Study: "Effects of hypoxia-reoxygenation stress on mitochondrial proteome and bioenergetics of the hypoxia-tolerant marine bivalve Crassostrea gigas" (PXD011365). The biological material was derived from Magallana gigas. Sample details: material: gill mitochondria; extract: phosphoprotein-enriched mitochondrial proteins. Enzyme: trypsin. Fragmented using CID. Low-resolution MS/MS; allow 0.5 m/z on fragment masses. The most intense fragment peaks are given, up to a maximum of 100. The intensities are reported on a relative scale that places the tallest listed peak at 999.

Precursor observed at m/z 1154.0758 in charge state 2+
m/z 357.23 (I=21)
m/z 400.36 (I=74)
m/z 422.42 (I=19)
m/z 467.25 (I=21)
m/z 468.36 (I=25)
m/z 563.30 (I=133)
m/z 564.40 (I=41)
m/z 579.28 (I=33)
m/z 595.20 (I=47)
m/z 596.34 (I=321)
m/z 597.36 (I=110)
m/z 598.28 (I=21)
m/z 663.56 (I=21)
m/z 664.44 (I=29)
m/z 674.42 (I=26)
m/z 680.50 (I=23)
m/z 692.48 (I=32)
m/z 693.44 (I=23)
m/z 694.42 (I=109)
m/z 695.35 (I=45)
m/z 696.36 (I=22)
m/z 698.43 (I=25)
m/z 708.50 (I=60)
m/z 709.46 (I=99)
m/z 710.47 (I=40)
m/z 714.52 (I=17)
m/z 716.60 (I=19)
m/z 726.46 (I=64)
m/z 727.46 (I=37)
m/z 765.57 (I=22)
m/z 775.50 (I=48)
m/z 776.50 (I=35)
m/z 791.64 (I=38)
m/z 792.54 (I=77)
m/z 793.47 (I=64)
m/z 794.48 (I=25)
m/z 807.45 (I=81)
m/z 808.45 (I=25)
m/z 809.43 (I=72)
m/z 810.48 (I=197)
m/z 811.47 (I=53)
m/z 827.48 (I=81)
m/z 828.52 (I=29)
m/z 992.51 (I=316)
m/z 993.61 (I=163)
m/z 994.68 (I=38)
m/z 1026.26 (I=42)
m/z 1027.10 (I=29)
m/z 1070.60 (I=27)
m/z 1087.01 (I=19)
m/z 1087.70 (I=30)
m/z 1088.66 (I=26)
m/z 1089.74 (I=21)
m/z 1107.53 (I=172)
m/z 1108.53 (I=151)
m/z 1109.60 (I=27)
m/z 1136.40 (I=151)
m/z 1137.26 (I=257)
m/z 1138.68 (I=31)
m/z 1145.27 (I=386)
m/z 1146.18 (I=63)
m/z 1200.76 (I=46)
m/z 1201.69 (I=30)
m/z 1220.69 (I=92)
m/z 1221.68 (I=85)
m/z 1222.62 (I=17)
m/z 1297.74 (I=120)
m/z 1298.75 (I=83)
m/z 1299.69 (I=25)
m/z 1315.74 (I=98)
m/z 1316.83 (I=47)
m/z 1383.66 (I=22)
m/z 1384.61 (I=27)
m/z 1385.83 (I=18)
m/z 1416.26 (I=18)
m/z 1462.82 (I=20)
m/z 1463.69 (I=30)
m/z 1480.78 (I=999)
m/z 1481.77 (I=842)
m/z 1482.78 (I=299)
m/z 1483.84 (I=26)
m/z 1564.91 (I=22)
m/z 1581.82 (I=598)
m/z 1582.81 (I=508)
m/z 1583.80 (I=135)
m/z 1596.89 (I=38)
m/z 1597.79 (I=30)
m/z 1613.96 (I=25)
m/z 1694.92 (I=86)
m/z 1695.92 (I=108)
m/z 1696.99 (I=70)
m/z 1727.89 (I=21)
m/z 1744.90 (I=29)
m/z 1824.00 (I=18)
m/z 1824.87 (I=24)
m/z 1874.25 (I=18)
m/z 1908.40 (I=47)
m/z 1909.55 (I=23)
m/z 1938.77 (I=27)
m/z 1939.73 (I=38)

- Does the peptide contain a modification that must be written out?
  No reportable modification.

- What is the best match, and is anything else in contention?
  QQLNEITPYLDGQLMYGPAR (99%)

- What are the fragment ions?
  y4+ (400.36) | b4-NH3+ (467.25) | y5+ (563.30) | y5+ 13C (564.40) | b5-NH3+ (596.34) | b5-NH3+ 13C (597.36) | y12++ (692.48) | y6+ (694.42) | y6+ 13C (695.35) | a6+ (698.43) | b6-H2O+ (708.50) | b6-NH3+ (709.46) | b6-NH3+ 13C (710.47) | b6+ (726.46) | b6+ 13C (727.46) | y7+ (807.45) | y7+ 13C (808.45) | b7-H2O+ (809.43) | b7-NH3+ (810.48) | b7-NH3+ 13C (811.47) | b7+ (827.48) | b7+ 13C (828.52) | y9+ (992.51) | y9+ 13C (993.61) | y18++ (1026.26) | b9-NH3+ (1070.60) | b9+ (1087.70) | y10+ (1107.53) | y10+ 13C (1108.53) | parent-H2O++ (1145.27) | b10+ (1200.76) | b10+ 13C (1201.69) | y11+ (1220.69) | y11+ 13C (1221.68) | b11-H2O+ (1297.74) | b11-H2O+ 13C (1298.75) | b11+ (1315.74) | b11+ 13C (1316.83) | y12+ (1383.66) | y13-H2O+ (1462.82) | y13-NH3+ (1463.69) | y13+ (1480.78) | y13+ 13C (1481.77) | y14+ (1581.82) | y14+ 13C (1582.81) | b14-NH3+ (1596.89) | b14-NH3+ 13C (1597.79) | b14+ (1613.96) | y15+ (1694.92) | y15+ 13C (1695.92) | b15-NH3+ (1727.89) | b15+ (1744.90)

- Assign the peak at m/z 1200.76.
  m/z 1200.76 is assigned as b10+, that is, the first 10 residues (QQLNEITPYL), charge 1+.

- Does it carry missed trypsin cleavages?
  Zero.